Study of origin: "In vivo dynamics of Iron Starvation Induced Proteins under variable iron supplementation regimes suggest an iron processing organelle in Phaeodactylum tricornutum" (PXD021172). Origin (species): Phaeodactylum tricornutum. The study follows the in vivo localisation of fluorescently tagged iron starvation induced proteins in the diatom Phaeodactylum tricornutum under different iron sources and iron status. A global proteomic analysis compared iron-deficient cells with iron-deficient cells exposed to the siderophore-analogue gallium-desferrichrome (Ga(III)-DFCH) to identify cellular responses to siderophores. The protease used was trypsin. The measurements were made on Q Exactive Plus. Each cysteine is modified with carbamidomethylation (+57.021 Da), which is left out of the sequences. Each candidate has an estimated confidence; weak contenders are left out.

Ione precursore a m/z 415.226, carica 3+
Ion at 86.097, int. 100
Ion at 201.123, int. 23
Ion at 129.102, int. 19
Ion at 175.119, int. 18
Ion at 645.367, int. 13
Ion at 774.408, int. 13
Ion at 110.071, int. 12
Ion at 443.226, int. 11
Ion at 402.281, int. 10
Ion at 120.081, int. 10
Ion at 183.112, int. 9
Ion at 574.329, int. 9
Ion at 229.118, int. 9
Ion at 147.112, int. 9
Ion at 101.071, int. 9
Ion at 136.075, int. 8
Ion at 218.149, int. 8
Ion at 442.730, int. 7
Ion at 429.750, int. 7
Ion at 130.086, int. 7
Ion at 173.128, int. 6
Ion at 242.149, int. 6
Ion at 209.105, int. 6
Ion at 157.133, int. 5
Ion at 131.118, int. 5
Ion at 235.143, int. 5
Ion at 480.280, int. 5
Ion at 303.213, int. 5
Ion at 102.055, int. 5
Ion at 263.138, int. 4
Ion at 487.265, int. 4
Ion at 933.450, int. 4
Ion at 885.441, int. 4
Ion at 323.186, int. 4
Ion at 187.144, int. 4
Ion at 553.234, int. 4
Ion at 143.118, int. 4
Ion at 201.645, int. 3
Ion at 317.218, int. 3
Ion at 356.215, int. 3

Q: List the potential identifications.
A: LDLQEAGDVKR
Certainty: near certain

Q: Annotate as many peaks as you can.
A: 86.097 immonium L/I | 101.071 immonium Q | 102.055 immonium E | 175.119 y_1 | 201.123 a_2 | 201.645 y_3++ | 229.118 b_2 | 242.149 int. LQ | 303.213 y_2 | 323.186 y_6++ | 402.281 y_3 | 442.730 y_8-H2O++ | 443.226 y_8-NH3++ | 574.329 y_5 | 645.367 y_6 | 774.408 y_7 | 885.441 y_8-NH3

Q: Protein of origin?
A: Branched-chain amino acid aminotransferase (PHATRDRAFT_50793, B7FTZ3), residues 360 to 370.

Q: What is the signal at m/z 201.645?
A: m/z 201.645 is labelled y_3++, which refers to the last 3 residues (VKR), charge 2+.